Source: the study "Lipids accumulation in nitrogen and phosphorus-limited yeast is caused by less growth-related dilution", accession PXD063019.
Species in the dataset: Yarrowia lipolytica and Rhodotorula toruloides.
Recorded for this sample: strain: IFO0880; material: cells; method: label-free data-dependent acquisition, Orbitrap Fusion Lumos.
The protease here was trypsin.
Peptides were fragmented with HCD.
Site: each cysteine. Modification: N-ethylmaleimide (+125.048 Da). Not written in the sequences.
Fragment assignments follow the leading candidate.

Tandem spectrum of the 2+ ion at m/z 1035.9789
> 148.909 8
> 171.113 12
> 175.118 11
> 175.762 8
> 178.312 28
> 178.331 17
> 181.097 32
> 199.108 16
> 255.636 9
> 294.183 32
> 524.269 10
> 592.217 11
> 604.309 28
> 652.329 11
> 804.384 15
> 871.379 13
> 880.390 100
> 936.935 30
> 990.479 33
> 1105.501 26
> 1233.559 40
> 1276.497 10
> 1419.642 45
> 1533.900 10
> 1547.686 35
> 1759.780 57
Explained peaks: 175.118 -> y(1) +R, 604.309 -> y(5), 804.384 -> y(7) +AE, 990.479 -> y(8) +W, 1105.501 -> y(9) +D, 1233.559 -> y(10) +Q, 1419.642 -> y(11) +W, 1547.686 -> y(13) +GA, 1759.780 -> y(15) +PD, 880.390 -> y(15)^2, 936.935 -> y(16)^2 +L, 199.108 -> b(2) +PT, 524.269 -> b(5) +LPD, 652.329 -> b(7) +GA, 871.379 -> y(15)-H2O^2, 181.097 -> b(2)-H2O, 294.183 -> b(3)-H2O, 171.113 -> a(2)
Proposed peptide: PTLPDGAWQDWAEAQTER - 0.99
Molecular formula: C91H131N25O31
Theoretical neutral mass: 2069.9443 Da
Error: -0.5 ppm
Intensity explained: 84%
Bond coverage: 10 of 17